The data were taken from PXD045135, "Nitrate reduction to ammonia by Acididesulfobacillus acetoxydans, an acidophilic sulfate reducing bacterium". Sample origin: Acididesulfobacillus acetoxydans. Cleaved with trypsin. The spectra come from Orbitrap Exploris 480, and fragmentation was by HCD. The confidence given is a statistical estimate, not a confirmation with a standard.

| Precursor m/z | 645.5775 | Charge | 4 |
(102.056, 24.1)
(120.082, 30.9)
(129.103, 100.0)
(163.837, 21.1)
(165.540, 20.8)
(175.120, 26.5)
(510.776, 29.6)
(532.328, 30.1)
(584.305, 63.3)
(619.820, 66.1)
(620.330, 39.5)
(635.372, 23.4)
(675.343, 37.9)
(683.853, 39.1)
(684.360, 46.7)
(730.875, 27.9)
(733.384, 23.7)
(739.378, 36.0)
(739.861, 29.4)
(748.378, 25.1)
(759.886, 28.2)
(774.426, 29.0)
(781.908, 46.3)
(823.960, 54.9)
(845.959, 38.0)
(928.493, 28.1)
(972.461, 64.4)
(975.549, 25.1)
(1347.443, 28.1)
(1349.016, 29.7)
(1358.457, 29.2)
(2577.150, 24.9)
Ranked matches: {"AWNRESVELQQAFGDMVSSLRR": "strong"}
PTMs: none
Monoisotopic mass: 2578.2711 Da
Bonds covered: 6 of 21
Source protein: Methyl-accepting chemotaxis (MCP) signaling domain protein (DEACI_0269, A0A8S0VVJ5)
Residues: 247-268
Precursor neutral mass: 2578.281 Da
Peak identities:
immonium E: 102.056
immonium F: 120.082
y1: 175.120
y9²⁺: 510.776
y10²⁺: 584.305
y11²⁺: 619.820
y12-NH3²⁺: 675.343
y12²⁺: 683.853
y12²⁺ iso1: 684.360
y13-NH3²⁺: 739.378
b8: 972.461